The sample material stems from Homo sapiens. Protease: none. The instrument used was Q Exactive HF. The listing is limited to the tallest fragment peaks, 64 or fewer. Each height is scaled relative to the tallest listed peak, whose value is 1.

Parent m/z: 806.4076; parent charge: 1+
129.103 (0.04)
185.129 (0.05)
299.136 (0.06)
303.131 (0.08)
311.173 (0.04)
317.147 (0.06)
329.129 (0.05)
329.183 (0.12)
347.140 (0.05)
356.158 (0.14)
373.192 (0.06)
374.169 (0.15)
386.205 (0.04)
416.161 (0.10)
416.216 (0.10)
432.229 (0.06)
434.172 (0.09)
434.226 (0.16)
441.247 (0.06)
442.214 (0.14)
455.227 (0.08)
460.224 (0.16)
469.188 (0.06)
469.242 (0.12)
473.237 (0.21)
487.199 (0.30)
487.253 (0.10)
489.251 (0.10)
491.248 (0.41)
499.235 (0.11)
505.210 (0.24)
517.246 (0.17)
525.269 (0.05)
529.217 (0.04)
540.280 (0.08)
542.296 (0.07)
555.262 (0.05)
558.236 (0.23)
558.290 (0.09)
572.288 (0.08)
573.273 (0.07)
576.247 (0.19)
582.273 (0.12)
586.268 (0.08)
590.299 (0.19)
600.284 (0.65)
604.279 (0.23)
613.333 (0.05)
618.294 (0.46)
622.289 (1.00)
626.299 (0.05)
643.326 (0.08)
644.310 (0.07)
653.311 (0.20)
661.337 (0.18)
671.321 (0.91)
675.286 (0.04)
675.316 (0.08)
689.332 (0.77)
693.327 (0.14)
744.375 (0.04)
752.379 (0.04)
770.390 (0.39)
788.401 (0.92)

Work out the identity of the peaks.
434.226 (y5); 491.248 (y6 +G); 622.289 (y7 +M); 693.327 (y8 +A); 185.129 (b2 +IA); 373.192 (b4 +MG); 460.224 (b5 +S); 517.246 (b6 +G); 618.294 (b7 +T); 689.332 (b8 +A); 329.183 (y4-H2O); 416.216 (y5-H2O); 473.237 (y6-H2O); 604.279 (y7-H2O); 675.316 (y8-H2O); 442.214 (b5-H2O); 499.235 (b6-H2O); 600.284 (b7-H2O); 671.321 (b8-H2O); 432.229 (a5); 489.251 (a6); 590.299 (a7); 661.337 (a8); 788.401 (precursor-H2O); 303.131 (int GSGT); 317.147 (int SGTA); 347.140 (int AMGS)

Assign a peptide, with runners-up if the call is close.
IAMGSGTAV
Confidence: almost certain
Alternative assignments: nothing close

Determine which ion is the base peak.
The ion y7 accounts for m/z 622.289: the last 7 residues (MGSGTAV), charge 1+.

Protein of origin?
Sarcoplasmic/endoplasmic reticulum calcium ATPase 1 (ATP2A1, O14983), residues 718 to 726; the same sequence is also encoded elsewhere (other genes: 2).

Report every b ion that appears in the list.
b2, b4, b5, b6, b7 and b8.